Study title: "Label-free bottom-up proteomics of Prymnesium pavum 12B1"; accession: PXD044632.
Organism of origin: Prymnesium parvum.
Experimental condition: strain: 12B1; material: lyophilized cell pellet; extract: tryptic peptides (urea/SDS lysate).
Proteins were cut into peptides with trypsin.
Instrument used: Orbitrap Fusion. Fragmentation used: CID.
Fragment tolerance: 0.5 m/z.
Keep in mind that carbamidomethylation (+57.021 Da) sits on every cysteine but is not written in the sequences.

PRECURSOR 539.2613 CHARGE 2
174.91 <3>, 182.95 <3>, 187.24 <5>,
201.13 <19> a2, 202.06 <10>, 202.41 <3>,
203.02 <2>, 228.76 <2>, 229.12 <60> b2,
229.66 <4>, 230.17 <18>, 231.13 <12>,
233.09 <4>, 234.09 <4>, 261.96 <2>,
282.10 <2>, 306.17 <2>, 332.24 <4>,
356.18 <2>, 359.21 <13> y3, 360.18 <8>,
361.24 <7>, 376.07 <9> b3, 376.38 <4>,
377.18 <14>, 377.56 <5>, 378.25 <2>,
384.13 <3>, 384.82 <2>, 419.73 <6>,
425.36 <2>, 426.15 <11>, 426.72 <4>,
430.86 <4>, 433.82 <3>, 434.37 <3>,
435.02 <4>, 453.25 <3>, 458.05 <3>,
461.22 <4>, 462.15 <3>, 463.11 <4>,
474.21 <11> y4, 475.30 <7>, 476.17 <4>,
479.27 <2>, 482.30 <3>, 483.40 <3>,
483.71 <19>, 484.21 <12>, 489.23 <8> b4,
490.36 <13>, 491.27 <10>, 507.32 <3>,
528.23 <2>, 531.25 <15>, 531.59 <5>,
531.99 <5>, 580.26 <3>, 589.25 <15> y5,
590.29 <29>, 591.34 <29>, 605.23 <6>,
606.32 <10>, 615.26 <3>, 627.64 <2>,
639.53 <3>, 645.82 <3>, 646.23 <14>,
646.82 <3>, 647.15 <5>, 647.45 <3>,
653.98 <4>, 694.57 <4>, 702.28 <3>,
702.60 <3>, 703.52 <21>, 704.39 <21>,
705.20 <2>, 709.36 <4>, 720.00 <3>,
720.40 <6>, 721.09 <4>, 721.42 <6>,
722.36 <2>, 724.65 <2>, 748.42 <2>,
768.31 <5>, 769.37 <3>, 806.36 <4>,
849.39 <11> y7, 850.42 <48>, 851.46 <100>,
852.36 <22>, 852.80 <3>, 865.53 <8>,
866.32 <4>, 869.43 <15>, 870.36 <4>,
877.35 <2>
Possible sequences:
- VEFLDDPSR 90%
PTMs: none
Formula: C47H72N12O17
Calculated monoisotopic mass: 1076.5138 Da
Precursor error: -5.4 ppm
Matched intensity: 17%
Bonds covered: 5 of 8
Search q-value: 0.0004
Source protein: 40S ribosomal protein S28 (AB1Y20_021041, A0AB34JII0)
Location: 147-155
Organism: Prymnesium parvum
Order not shown by the fragments: V1-E2, P7-R9